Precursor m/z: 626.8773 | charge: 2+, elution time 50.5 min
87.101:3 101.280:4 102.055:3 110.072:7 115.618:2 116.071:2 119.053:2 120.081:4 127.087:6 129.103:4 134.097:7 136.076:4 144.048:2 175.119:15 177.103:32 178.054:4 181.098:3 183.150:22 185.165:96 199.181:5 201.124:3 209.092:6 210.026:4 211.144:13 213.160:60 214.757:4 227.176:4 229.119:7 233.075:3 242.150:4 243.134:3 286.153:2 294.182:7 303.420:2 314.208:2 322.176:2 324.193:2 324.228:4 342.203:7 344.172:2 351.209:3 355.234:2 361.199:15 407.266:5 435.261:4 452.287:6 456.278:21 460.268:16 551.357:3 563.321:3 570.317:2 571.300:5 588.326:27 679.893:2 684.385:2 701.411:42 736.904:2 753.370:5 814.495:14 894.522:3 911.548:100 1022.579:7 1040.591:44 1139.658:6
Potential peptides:
#1 IVEPILQVWR - 99%
Mods: none; Molecular formula: C60H97N15O14; Calculated mass: 1251.7339 Da; Explained intensity: 81%; Bonds covered: 9 of 9; Protein match: Glucose-6-phosphate 1-dehydrogenase (zwf, A0A0S4KR21); Position in protein: 427-436; Organism: Candidatus Nitrospira; Order not shown by the fragments: none
Ion assignments: 175.119: y1, 361.199: y2, 460.268: y3, 588.326: y4, 701.411: y5, 351.209: y5^2, 814.495: y6, 911.548: y7, 456.278: y7^2, 1040.591: y8, 1139.658: y9, 213.160: b2, 342.203: b3, 344.172: y2-NH3, 570.317: y4-H2O, 571.300: y4-NH3, 684.385: y5-NH3, 894.522: y7-NH3, 1022.579: y8-H2O, 324.193: b3-H2O, 185.165: a2, 314.208: a3, 183.150: internal PI-CO, 199.181: internal IL-CO, 201.124: internal VE-CO, 211.144: internal PI, 227.176: internal IL, 229.119: internal VE, 242.150: internal LQ, 324.228: internal PIL, 355.234: internal ILQ, 452.287: internal PILQ, 551.357: internal PILQV, 102.055: immonium E

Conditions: Biological source: Candidatus Nitrospira inopinata. The sample was digested using trypsin. Mass spectrometer: Q Exactive HF. Fragmentation method: HCD.